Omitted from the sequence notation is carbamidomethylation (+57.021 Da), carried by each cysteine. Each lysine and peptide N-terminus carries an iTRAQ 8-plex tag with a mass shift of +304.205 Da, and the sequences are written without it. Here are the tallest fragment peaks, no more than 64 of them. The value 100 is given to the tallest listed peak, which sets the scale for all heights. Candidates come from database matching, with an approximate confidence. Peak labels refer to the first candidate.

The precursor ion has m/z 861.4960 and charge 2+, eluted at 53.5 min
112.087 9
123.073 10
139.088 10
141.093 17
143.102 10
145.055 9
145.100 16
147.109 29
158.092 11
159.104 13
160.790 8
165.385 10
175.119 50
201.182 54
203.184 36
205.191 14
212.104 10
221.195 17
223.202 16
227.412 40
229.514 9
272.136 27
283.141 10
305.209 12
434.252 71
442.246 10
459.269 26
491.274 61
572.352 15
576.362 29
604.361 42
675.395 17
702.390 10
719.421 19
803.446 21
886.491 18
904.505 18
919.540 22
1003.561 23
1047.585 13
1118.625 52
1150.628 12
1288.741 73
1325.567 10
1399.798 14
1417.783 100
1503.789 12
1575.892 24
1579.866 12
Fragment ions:
* 175.119 = y1
* 459.269 = y4
* 572.352 = y5
* 719.421 = y6
* 919.540 = y8
* 1047.585 = y9
* 1118.625 = y10
* 1288.741 = y12
* 434.252 = b1
* 491.274 = b2
* 604.361 = b3
* 675.395 = b4
* 803.446 = b5
* 904.505 = b6
* 1003.561 = b7
* 1150.628 = b8
* 158.092 = y1-NH3
* 272.136 = y2-NH3
* 442.246 = y4-NH3
* 702.390 = y6-NH3
* 886.491 = b6-H2O
* 576.362 = a3
* 112.087 = imm R-NH3
* 305.209 = tag ion
Proposed peptides: {"EGIAQTVFLGLNR": "99%"}
Mods: only the fixed ones | Theoretical neutral mass: 1720.9779 Da | Order not shown by the fragments: G10-N12

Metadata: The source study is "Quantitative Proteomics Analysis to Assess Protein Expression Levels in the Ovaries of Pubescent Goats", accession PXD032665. This one is from Capra hircus. The study compares ovarian protein abundance between prepubertal and pubertal goats of an indigenous breed to find proteins linked to puberty onset. Left ovaries from three prepubertal and three pubertal goats were labelled with iTRAQ, pooled and analysed together by LC-MS/MS. Sample details: strain: Anhui white goat; material: ovary; itraq mix: prepubertal and pubertal ovaries. Cleaved with trypsin. The instrument in this experiment was Q Exactive HF.